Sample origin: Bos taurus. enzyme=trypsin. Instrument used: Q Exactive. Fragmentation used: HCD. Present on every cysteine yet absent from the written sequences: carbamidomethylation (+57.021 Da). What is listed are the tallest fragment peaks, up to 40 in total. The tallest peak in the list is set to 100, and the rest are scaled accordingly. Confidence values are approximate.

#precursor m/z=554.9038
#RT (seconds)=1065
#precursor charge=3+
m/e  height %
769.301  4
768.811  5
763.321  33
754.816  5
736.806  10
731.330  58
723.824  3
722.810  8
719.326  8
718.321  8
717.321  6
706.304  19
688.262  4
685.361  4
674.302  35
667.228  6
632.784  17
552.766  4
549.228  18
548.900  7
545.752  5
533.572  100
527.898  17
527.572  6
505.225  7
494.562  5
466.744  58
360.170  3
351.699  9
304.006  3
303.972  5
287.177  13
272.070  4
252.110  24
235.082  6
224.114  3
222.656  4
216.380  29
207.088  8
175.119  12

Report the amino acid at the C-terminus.
Arginine, i.e. R.

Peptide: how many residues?
Its length is 13 residues.

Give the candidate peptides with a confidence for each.
HNM(+15.99)CGDTEEERIR, 99%

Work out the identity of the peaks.
175.119 y1 | 222.656 y3^2+ | 224.114 a2 | 235.082 b2-17 | 252.110 b2 | 287.177 y4^2+ | 351.699 y5^2+ | 466.744 y7^2+ | 533.572 precursor-64^3+ | 548.900 precursor-18^3+ | 549.228 precursor-17^3+ | 552.766 y9^2+ | 632.784 y10^2+ | 667.228 b6-64 | 674.302 y11-64^2+ | 685.361 y5-17 | 688.262 b11^2+ | 706.304 y11^2+ | 754.816 y12-17^2+ | 763.321 y12^2+

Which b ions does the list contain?
b2 and b11.

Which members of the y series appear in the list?
y1, y3, y4, y5, y7, y9, y10, y11 and y12.

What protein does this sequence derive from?
Glutathione S-transferase (GSTM3, Q2KIV8), residues 88 to 100.